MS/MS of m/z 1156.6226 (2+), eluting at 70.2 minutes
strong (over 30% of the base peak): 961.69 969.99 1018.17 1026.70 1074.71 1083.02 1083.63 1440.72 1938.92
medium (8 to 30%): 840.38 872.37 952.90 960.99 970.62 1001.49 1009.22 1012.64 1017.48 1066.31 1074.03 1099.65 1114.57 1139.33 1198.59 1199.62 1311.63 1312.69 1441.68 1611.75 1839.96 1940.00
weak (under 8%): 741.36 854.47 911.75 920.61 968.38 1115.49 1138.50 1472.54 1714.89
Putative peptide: VTAINVNKGDSVLEGNDLVIIE, 99%
Modified residues: none | Chemical formula: C100H170N26O36 | Precursor mass error: +1.5 ppm | Cleavages seen: 12 of 21 | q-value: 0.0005 | Order not shown by the fragments: V1-V6, N7-K8, G9-D10, G15-N16, D17-L18
Identified fragments: b(20)(2+) 1026.70; b(21)(2+) 1083.02; b(14) 1440.72; b(19)(2+) 969.99; b(19) 1938.92; y(10) 1114.57; b(12) 1198.59; b(13) 1311.63; y(9) 1001.49; b(10) 1012.64; b(19) 13C 1940.00; y(8) 872.37; b(14) 13C 1441.68; b(18) 1839.96; b(11) 1099.65; b(13) 13C 1312.69; b(16) 1611.75; b(12) 13C 1199.62; b(8) 840.38; y(14) 1472.54; b(18)(2+) 920.61; y(16) 1714.89; y(8)-H2O 854.47; y(10) 13C 1115.49

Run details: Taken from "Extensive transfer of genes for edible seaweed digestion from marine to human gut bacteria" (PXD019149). Species of origin: Bacteroides thetaiotaomicron. Cells harvested in mid-exponential phase; soluble proteome by sonication, then SDS-PAGE with 10 gel slices and trypsin digestion; nano-UPLC C18 reversed-phase on LTQ-Orbitrap. Sample conditions: strain: 3731. Enzymatic digestion was performed using trypsin. Instrument = LTQ Orbitrap Classic; fragmentation = CID. Expect fragment mass errors of up to 0.5 m/z.